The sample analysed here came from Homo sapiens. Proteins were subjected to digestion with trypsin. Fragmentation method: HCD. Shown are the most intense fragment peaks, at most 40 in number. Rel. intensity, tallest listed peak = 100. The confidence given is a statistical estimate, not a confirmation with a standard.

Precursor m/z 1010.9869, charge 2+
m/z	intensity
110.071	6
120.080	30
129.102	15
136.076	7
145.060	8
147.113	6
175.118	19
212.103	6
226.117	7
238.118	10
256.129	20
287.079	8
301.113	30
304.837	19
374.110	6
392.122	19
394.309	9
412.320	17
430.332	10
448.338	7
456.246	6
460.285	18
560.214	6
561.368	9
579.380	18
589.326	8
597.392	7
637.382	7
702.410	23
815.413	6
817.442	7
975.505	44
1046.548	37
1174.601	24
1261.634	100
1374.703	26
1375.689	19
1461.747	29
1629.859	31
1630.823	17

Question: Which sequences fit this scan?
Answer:
1. [+43.0058]-TC[+57.0215]SPASLSQASADLEATLR	99%

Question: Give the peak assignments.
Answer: 145.060 b1; 175.118 y1; 238.118 internal-SPA-H2O; 256.129 internal-SPA; 287.079 b2-H2O; 374.110 b3-H2O; 392.122 b3; 456.246 internal-PASLS; 460.285 y4; 560.214 b5; 589.326 y5; 702.410 y6; 815.413 y16^2+; 817.442 y7; 975.505 y9; 1046.548 y10; 1174.601 y11; 1261.634 y12; 1374.703 y13; 1461.747 y14; 1629.859 y16